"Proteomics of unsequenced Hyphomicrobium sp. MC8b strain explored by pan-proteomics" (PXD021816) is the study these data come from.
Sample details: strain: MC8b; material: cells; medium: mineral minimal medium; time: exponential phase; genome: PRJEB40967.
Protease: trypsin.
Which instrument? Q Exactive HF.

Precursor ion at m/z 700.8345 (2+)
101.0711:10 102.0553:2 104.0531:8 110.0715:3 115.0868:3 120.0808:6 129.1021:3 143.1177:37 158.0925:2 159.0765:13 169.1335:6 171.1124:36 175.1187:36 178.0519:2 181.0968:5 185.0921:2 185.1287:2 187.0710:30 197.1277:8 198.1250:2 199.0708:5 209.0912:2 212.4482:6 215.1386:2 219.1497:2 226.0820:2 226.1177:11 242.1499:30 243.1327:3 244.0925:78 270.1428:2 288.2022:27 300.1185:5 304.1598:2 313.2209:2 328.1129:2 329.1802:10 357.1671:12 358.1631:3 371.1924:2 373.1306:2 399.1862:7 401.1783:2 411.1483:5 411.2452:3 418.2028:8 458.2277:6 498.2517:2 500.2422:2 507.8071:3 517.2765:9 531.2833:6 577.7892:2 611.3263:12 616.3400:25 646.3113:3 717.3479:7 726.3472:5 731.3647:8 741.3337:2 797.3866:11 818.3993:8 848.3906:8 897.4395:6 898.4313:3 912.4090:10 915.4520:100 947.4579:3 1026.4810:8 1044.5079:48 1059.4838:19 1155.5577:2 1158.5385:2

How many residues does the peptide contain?
12 residues in total.

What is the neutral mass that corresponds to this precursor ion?
By the relation M = (m/z − 1.00728) × 2, M is 1399.654 Da.

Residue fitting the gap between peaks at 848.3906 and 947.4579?
Between the peaks lies a gap of 99.0673, matching valine (V), for which the residue mass is 99.0684.

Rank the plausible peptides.
MPQPVMADQDLR
Match probability: 99%

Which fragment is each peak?
101.0711 [Imm-Q], 104.0531 [Imm-M], 158.0925 [y1-NH3], 175.1187 [y1], 288.2022 [y2], 531.2833 [y4], 577.7892 [y10-H2O^2+], 646.3113 [y5], 717.3479 [y6], 848.3906 [y7], 947.4579 [y8], 1044.5079 [y9]

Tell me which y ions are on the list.
y1, y2, y4, y5, y6, y7, y8 and y9.